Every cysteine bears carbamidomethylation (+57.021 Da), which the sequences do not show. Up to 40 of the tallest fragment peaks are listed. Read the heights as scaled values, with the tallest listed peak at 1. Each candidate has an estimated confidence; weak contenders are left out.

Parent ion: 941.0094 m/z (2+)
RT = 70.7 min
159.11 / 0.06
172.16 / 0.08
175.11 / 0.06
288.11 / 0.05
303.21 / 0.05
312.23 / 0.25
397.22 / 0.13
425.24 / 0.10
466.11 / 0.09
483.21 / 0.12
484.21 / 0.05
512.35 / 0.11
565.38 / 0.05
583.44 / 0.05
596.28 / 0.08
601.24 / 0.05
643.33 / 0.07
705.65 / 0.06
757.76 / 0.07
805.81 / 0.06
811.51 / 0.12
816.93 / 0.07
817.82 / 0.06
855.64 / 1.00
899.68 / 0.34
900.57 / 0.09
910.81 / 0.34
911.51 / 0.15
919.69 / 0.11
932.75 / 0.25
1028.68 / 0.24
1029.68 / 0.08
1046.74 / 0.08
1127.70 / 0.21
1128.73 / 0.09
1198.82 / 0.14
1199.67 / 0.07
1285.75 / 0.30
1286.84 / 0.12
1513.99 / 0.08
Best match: [+43.0058]-QPVDISAVEPASEIVKR (probable)
Molecular formula: C81H137N23O28 | Error: +2.1 ppm | Intensity explained: 61% | Backbone bonds with an ion: 10 of 16 | Protein match: Glutamate synthase [NADPH] large chain (BK022_15095, A0A1S1P404) | Organism: Methylorubrum extorquens | Measured neutral mass: 1880.004 Da
Peak annotations:
y16²⁺	855.64
y8	899.68
y12	1285.75
y9	1028.68
y10	1127.70
y11	1198.82
y12 13C	1286.84
b4	483.21
y10 13C	1128.73
b4-NH3	466.11
y8 13C	900.57
b1	172.16
y14	1513.99
b5	596.28
y9 13C	1029.68
y11 13C	1199.67
y12²⁺	643.33
y14²⁺	757.76
y1	175.11
y2	303.21
b4 13C	484.21

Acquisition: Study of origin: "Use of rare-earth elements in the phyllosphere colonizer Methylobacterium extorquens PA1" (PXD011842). Organism of origin: Methylorubrum extorquens PA1. Conditions of this sample: strain: PA1; material: bacterial cells. Digestion was done with trypsin. Which instrument and fragmentation? Orbitrap Fusion and HCD. Low-resolution MS/MS; allow 0.5 m/z on fragment masses.